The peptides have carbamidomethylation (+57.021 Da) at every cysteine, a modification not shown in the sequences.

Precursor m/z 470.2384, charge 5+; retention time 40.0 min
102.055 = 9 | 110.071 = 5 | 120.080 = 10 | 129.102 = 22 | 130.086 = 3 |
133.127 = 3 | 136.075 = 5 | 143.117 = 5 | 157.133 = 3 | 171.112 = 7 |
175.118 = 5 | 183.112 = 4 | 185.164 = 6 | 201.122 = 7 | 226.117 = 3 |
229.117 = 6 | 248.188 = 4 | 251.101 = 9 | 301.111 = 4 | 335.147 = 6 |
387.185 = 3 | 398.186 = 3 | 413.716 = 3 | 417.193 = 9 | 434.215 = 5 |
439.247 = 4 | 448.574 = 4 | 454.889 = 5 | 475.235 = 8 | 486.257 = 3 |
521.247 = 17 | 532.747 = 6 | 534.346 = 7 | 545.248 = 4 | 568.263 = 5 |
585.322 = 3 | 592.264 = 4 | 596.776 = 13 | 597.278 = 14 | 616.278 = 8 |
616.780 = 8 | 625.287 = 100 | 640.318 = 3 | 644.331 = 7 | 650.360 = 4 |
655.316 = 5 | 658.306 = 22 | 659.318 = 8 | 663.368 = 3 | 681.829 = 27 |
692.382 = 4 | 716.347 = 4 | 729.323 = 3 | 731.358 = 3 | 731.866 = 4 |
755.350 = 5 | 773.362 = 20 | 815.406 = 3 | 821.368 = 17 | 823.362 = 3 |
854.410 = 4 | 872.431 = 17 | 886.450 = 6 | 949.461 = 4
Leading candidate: LGTEKEVEVIGGADKYHSVCR
How sure: 99%
PTMs: only the fixed ones; Calculated mass: 2346.1638 Da; Error: -3.5 ppm; Bonds covered: 14 of 20; Protein's organism: Homo sapiens; Neutral mass: 2346.156 Da; Stretches of unproven order: L1-G2, T3-E8
Interpreted peaks:
175.118	y1 +R
335.147	y2 +C
434.215	y3 +V
521.247	y4 +S
658.306	y5 +H
821.368	y6 +Y
949.461	y7 +K
475.235	y7(2+)
532.747	y8(2+) +D
568.263	y9(2+) +A
596.776	y10(2+) +G
398.186	y10(3+)
625.287	y11(2+) +G
417.193	y11(3+)
681.829	y12(2+) +I
454.889	y12(3+)
731.358	y13(2+) +V
171.112	b2 +LG
886.450	b8
616.278	y11-18(2+)
616.780	y11-17(2+)
143.117	a2
201.122	int. EV-28
229.117	int. EV
301.111	int. GGAD
387.185	int. EKE
486.257	int. EKEV
102.055	immonium E
110.071	immonium H
136.075	immonium Y
597.278	y10(2+) isotope
731.866	y13(2+) isotope

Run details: Taxonomy: Homo sapiens. Sample conditions: extract: whole proteome; method: triplex SILAC (light/medium/heavy), basic reversed-phase fractionation, Q Exactive; silac mix: light lenalidomide 1 uM, medium lenalidomide 10 uM, heavy DMSO; fraction: 22. Digested with trypsin. The data were collected using HCD fragmentation.